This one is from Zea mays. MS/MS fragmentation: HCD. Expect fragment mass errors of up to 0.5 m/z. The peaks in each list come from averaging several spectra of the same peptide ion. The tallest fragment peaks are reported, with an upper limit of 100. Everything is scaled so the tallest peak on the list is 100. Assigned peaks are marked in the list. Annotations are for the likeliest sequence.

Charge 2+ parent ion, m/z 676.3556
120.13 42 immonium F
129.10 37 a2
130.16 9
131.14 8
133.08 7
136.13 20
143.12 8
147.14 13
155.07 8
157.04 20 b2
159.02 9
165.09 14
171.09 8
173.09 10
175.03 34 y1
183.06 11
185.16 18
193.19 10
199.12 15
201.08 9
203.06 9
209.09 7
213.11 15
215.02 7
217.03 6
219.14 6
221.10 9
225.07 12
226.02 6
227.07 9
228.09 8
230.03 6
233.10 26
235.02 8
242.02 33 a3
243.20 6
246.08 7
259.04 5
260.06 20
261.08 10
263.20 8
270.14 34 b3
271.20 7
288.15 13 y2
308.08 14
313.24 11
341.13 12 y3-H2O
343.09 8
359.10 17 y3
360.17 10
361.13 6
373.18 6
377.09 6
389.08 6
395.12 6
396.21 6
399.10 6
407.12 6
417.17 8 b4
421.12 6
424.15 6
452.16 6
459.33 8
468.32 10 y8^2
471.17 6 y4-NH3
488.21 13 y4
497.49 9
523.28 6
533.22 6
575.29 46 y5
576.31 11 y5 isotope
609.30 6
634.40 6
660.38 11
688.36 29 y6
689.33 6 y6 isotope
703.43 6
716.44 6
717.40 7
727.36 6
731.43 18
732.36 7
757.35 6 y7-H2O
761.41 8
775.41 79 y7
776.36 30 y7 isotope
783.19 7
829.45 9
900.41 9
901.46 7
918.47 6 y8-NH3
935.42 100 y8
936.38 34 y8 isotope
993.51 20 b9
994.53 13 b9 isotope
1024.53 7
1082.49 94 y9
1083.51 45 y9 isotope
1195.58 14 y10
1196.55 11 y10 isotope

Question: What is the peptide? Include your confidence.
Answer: GVIFC[Carbamidomethyl]SISEAIR
Reliability: 99%

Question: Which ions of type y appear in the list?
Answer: y1, y2, y3, y4, y5, y6, y7, y8, y9 and y10.

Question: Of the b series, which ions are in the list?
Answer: b2, b3, b4 and b9.